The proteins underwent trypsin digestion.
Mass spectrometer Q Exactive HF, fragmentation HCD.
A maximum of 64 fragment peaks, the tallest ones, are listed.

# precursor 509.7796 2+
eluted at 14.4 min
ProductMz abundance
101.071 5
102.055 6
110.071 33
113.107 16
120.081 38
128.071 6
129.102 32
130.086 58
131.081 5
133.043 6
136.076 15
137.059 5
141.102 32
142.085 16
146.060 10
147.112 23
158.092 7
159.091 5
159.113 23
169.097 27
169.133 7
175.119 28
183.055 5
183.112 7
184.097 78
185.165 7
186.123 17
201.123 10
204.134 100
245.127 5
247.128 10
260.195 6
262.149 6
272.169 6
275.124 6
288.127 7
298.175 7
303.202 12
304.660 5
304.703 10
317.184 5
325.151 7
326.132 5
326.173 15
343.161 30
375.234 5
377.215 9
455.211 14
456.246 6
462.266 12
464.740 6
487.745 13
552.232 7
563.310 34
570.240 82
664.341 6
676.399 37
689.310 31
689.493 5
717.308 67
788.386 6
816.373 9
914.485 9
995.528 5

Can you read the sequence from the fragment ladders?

Charge 2+ and m/z 509.7796 put the neutral mass of the precursor at 1017.545 Da.

y ladder, read from the C-terminal end, beginning with water plus a proton (19.018):
y1 175.119: +156.101 = R
y2 262.149: +87.030 = S
y3 375.234: +113.085 = L/I
y4 462.266: +87.032 = S
y5 563.310: +101.044 = T
y6 676.399: +113.089 = L/I
How far from the last y ion to MH+? 342.15 = a gap, left open

Take a proton (1.007) as the start and read the b series from the N-terminus:
b ion 343.161: +342.154 = a gap, left open
b ion 456.246: +113.085 = L/I

So far the sequence reads [342.154]LTSLSR, with masses in place of the unread parts. L stands for leucine or isoleucine, which have the same mass.

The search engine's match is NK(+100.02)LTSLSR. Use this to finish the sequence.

NK(+100.02) accounts for the 342.154 gap (calc. 342.154).
The whole peptide comes to 1017.545 Da, against 1017.545 measured.

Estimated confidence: very strong
Explained peaks:
m/z 175.119: y1
m/z 262.149: y2
m/z 375.234: y3
m/z 462.266: y4
m/z 563.310: y5
m/z 676.399: y6
m/z 343.161: b2
m/z 456.246: b3
m/z 158.092: y1-NH3
m/z 245.127: y2-NH3
m/z 325.151: b2-H2O
m/z 326.132: b2-NH3